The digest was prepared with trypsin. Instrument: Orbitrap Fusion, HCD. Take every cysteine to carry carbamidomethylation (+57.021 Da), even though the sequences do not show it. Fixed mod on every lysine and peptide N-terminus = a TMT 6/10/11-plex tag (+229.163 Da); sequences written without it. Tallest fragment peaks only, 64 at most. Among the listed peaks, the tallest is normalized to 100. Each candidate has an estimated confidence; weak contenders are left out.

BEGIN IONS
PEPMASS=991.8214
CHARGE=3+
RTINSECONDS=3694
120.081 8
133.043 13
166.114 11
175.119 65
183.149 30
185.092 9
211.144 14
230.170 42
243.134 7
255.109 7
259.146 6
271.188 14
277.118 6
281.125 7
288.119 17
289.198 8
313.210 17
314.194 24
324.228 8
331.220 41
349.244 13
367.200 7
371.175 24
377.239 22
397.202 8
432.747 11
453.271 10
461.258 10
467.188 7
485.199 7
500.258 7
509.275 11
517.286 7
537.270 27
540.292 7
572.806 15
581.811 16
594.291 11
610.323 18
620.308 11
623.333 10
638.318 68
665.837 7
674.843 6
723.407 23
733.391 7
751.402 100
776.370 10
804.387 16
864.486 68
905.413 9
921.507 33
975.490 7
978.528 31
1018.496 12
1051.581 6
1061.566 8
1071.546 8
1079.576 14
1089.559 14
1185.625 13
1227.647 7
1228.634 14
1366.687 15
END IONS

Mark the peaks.
y1 175.119 | y2 331.220 | y2²⁺ 166.114 | y4 517.286 | y4²⁺ 259.146 | y6²⁺ 397.202 | y10²⁺ 623.333 | y13²⁺ 804.387 | b1 377.239 | b2 537.270 | b3 638.318 | b4 751.402 | b5 864.486 | b6 921.507 | b7 978.528 | b8 1079.576 | b11 1366.687 | y2-H2O 313.210 | y2-NH3 314.194 | y4-NH3 500.258 | y6-NH3 776.370 | y7-NH3 905.413 | y8-NH3 1018.496 | y10-H2O 1227.647 | y10-NH3 1228.634 | b3-H2O 620.308 | b4-H2O 733.391 | b8-H2O 1061.566 | a1 349.244 | a2 509.275 | a3 610.323 | a4 723.407 | a8 1051.581 | int(PI-CO) 183.149 | int(PI) 211.144 | int(LE) 243.134 | int(EF) 277.118 | int(TAD) 288.119 | int(PIL) 324.228 | int(CPI) 371.175 | int(PILE) 453.271 | Imm-F 120.081 | Imm-C(cam) 133.043 | whole tag 230.170

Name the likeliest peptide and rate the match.
FCTLLGGTTADAMCPILEFEADRR (99%)

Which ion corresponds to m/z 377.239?
Peak at m/z 377.239, assigned b1: the first residue (F), charge 1+.

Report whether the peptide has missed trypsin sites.
Missed cleavage count: 1; located after R23.

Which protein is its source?
ATPase H+ transporting V0 subunit D1 (Atp6v0d1, F7FFW7), residues 258 to 281.

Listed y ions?
y1, y2, y4, y6, y10 and y13.